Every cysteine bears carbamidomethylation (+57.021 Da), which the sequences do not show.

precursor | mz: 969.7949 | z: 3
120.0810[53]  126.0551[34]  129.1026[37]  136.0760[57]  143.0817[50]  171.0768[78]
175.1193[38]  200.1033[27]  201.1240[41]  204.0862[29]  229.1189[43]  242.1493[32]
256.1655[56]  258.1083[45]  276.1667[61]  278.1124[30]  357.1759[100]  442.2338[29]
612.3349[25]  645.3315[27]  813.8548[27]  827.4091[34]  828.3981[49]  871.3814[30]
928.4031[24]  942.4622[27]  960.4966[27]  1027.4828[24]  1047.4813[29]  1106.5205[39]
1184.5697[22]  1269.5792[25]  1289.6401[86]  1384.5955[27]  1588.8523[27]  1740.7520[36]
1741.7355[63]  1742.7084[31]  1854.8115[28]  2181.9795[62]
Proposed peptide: VEQIAAIAQELN(deam)ELDYYDSHNVN(deam)TR
Chance of being right: 0.75
Alternatives: VEQIAAIAQELN(deam)ELDYYDSHN(deam)VNTR, probability 0.10
The fragments leave the site open.
Protein: Alpha-actinin-4 (ACTN4, O43707)
Protein's organism: Homo sapiens
Measured neutral mass: 2906.363 Da
Matched peaks for the first candidate:
120.0810[53](n/a)  126.0551[34](n/a)  129.1026[37](n/a)  136.0760[57](imm Y)  143.0817[50](n/a)  171.0768[78](n/a)
175.1193[38](y1)  200.1033[27](n/a)  201.1240[41](a2)  204.0862[29](n/a)  229.1189[43](b2)  242.1493[32](n/a)
256.1655[56](int(IAA))  258.1083[45](n/a)  276.1667[61](y2)  278.1124[30](n/a)  357.1759[100](b3)  442.2338[29](int(EQIA))
612.3349[25](b6)  645.3315[27](n/a)  813.8548[27](y13++)  827.4091[34](n/a)  828.3981[49](y7)  871.3814[30](y14++)
928.4031[24](n/a)  942.4622[27](n/a)  960.4966[27](n/a)  1027.4828[24](n/a)  1047.4813[29](n/a)  1106.5205[39](n/a)
1184.5697[22](n/a)  1269.5792[25](n/a)  1289.6401[86](n/a)  1384.5955[27](y11)  1588.8523[27](n/a)  1740.7520[36](n/a)
1741.7355[63](y14)  1742.7084[31](n/a)  1854.8115[28](y15)  2181.9795[62](n/a)

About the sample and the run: Species: Homo sapiens. Digestion of the proteins employed trypsin.